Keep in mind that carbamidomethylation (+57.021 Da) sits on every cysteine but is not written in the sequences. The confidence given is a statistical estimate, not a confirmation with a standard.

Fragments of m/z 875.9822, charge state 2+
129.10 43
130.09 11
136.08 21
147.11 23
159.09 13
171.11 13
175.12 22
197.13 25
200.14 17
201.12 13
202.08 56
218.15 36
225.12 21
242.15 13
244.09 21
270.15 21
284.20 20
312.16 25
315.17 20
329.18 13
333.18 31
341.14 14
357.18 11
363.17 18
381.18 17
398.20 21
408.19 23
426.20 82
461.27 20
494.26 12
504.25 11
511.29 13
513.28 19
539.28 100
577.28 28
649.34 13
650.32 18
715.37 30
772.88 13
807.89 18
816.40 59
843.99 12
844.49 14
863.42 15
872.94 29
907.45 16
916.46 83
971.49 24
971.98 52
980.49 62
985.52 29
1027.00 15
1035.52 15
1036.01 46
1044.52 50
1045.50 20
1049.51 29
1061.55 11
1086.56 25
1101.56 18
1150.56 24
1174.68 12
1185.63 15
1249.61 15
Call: GLILGHVELLEPM[+15.9949]WK, probability 0.90
Mods: oxidation on M13 | Formula: C82H131N19O21S | Error: +0.6 ppm | Intensity explained: 17% | Cleavages seen: 6 of 14 | Protein match: Uncharacterized protein (Esi_0035_0114, D7FYW2) | Residues: 132-146 | Organism: Ectocarpus siliculosus | Neutral mass: 1749.950 Da | Order not shown by the fragments: G1-L2, L4-G5, H6-V7, E8-E11, P12-W14
Peak labels:
* 147.11 = y_1
* 577.28 = y_4
* 1061.55 = y_8
* 649.34 = y_10^2+
* 171.11 = b_2
* 284.20 = b_3
* 1174.68 = b_11
* 129.10 = y_1-H2O
* 130.09 = y_1-NH3
* 513.28 = y_4-CH4SO
* 1044.52 = y_8-NH3
* 843.99 = parent-CH4SO^2+
* 159.09 = W immonium
* 844.49 = parent-CH4SO^2+ M+1

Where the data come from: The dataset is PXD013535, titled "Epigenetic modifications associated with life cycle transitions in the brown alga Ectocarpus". Sample origin: Ectocarpus siliculosus. Sample details: strain: Ec32; material: histones from isolated nuclei; extract: acid-extracted histones, SDS-PAGE gel band, protease digest. The proteins had been digested by trypsin. How were the spectra acquired? On Q Exactive HF-X, using HCD.